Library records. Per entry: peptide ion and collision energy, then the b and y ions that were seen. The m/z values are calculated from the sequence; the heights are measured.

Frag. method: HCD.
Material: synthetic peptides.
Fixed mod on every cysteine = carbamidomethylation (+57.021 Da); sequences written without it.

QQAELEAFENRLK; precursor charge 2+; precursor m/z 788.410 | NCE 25
877.489|100 (y7)
1006.532|100 (y8)
1119.616|50 (y9)
1319.695|50 (y11)

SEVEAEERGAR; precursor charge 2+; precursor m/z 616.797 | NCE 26
175.119|32 (y1)
217.082|40 (b2)
294.664|19 (y5^2+)
303.178|13 (y3)
316.150|9 (b3)
394.704|53 (y7^2+)
445.193|8 (b4)
459.279|32 (y4)
508.760|100 (y9^2+)
516.230|7 (b5)
588.321|19 (y5)
645.273|11 (b6)
774.315|19 (b7)
930.416|8 (b8)
1058.475|24 (b10)

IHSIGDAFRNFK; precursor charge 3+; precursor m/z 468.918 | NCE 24
147.113|3 (y1)
251.150|31 (b2)
338.182|3 (b3)
391.719|19 (y6^2+)
477.743|6 (y8^2+)
534.285|8 (y9^2+)
577.801|100 (y10^2+)
623.315|5 (b6)
629.820|3 (b11^2+)
646.331|21 (y11^2+)
694.352|1 (b7)
782.431|2 (y6)
954.479|8 (y8)

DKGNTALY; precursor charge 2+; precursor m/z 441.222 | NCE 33
182.081|100 (y1)
244.129|4 (b2)
258.624|2 (b5^2+)
295.165|18 (y2)
415.194|6 (b4)
516.241|23 (b5)
587.278|25 (b6)
700.362|11 (b7)

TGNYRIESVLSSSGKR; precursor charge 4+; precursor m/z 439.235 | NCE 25
159.076|18 (b2)
311.169|9 (y6^2+)
360.235|5 (y3)
367.711|18 (y7^2+)
440.253|5 (y12^3+)
447.267|9 (y4)
460.762|14 (y9^2+)
494.607|23 (y13^3+)
525.283|9 (y10^2+)
532.622|73 (y14^3+)
534.299|14 (y5)
551.629|100 (y15^3+)
621.331|27 (y6)
734.416|9 (y7)

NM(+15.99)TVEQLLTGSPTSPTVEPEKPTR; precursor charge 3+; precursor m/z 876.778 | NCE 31
175.119|9 (y1)
262.086|83 (b2)
276.167|2 (y2)
363.133|25 (b3)
364.208|11 (y6^2+)
428.730|1 (y7^2+)
462.202|11 (b4)
478.264|4 (y8^2+)
501.314|32 (y4)
528.788|3 (y9^2+)
577.314|42 (y10^2+)
591.244|10 (b5)
620.830|21 (y11^2+)
630.357|3 (y5)
671.354|5 (y12^2+)
719.303|10 (b6)
719.880|61 (y13^2+)
727.410|100 (y6)
763.396|13 (y14^2+)
791.907|17 (y15^2+)
832.387|14 (b7)
842.431|26 (y16^2+)
856.452|43 (y7)
898.973|21 (y17^2+)
945.471|4 (b8)
955.521|26 (y8)
1046.519|2 (b9)
1056.568|12 (y9)
1084.066|9 (y20^2+)
1133.600|3 (y21^2+)
1153.621|85 (y10)
1184.124|5 (y22^2+)
1190.572|2 (b11)
1240.653|20 (y11)
1341.701|10 (y12)
1438.754|46 (y13)
1475.705|1 (b14)
1525.786|5 (y14)
1582.807|14 (y15)
1683.855|12 (y16)
1796.939|3 (y17)

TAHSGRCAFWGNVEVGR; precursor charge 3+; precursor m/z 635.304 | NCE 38
173.092|18 (b2)
175.119|44 (y1)
232.140|14 (y2)
310.151|21 (b3)
331.209|50 (y3)
385.672|13 (b7^2+)
421.190|18 (b8^2+)
454.204|4 (b5)
460.251|31 (y4)
494.725|4 (b9^2+)
559.320|24 (y5)
587.764|12 (b10^2+)
616.275|7 (b11^2+)
673.363|23 (y6)
730.384|100 (y7)
754.365|31 (y13^2+)
797.881|100 (y14^2+)
866.410|36 (y15^2+)
916.464|46 (y8)
988.442|16 (b9)
1063.532|15 (y9)
1134.569|5 (y10)
1294.600|5 (y11)

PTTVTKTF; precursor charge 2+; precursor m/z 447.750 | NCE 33
166.086|100 (y1)
199.108|60 (b2)
267.134|49 (y2)
300.155|19 (b3)
365.211|11 (b7^2+)
395.229|47 (y3)
399.224|16 (b4)
496.277|58 (y4)
500.271|11 (b5)
595.345|21 (y5)
628.366|9 (b6)
696.393|50 (y6)
797.440|39 (y7)

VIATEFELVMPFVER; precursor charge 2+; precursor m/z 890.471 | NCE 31
175.119|15 (y1)
213.160|57 (b2)
284.197|26 (b3)
304.162|9 (y2)
385.245|11 (b4)
403.230|4 (y3)
514.287|9 (b5)
647.351|93 (y5)
661.356|4 (b6)
778.392|100 (y6)
790.398|17 (b7)
877.460|74 (y7)
903.482|7 (b8)
990.544|54 (y8)
1002.551|2 (b9)
1119.587|46 (y9)
1266.655|56 (y10)
1395.698|20 (y11)
1496.745|15 (y12)
1567.782|17 (y13)